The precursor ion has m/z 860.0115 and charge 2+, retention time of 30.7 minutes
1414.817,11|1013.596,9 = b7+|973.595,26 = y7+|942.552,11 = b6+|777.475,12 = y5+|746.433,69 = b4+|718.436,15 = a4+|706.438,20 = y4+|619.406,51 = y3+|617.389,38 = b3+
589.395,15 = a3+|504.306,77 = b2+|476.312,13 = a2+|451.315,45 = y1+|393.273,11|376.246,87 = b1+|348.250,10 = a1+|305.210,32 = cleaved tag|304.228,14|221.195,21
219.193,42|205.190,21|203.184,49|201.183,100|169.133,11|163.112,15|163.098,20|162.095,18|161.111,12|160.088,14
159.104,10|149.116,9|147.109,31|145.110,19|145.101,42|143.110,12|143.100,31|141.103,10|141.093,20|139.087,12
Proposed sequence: (+304.21)-AQLEPVASPAK(+304.21) (confidence 0.99)
PTMs: an iTRAQ 8-plex tag on the N-terminus and an iTRAQ 8-plex tag on K11; Mass error: -6.0 ppm; Explained intensity: 49%; Bonds covered: 8 of 10; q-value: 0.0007; Taxon: Homo sapiens; Measured neutral mass: 1718.008 Da; Order not fixed by the main ion series: P5-V6, P9-A10

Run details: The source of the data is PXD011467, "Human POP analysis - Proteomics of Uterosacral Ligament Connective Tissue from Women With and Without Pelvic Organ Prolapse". This sample is of Homo sapiens origin. Conditions of this sample: material: uterosacral ligament connective tissue. Enzyme used for proteolysis: trypsin. Analysis was carried out on Q Exactive.